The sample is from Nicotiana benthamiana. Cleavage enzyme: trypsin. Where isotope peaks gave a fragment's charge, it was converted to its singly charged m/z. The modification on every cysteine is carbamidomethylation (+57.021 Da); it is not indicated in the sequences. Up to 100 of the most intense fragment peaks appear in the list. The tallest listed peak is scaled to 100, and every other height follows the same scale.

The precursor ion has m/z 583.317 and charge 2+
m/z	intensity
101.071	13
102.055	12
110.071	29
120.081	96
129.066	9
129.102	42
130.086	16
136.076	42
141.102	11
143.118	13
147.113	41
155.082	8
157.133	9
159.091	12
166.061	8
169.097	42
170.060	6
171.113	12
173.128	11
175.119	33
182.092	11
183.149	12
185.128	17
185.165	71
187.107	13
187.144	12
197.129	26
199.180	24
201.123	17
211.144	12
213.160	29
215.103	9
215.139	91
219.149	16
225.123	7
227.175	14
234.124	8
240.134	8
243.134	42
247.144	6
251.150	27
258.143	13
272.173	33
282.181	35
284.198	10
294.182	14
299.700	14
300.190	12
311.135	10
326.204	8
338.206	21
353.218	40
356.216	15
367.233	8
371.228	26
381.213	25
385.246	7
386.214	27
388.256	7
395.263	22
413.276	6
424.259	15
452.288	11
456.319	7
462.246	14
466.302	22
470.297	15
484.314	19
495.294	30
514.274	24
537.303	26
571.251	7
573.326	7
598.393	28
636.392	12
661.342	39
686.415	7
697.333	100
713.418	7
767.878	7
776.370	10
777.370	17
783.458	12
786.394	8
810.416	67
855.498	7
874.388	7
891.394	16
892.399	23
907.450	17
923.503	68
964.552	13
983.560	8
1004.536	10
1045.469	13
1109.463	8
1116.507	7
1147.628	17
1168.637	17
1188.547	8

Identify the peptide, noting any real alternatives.
  EILLCGVSFK - secure

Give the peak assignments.
  102.055 a(1)
  120.081 imm(F)
  129.102 y(1)-H2O
  130.086 y(1)-NH3
  147.113 y(1)
  215.139 a(2)
  225.123 b(2)-H2O
  243.134 b(2)
  294.182 y(2)
  338.206 b(3)-H2O
  356.216 b(3)
  381.213 y(3)
  537.303 y(5)
  697.333 y(6)
  810.416 y(7)
  923.503 y(8)

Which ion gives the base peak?
Peak at m/z 697.333, assigned y(6): the last 6 residues (CGVSFK), charge 1+.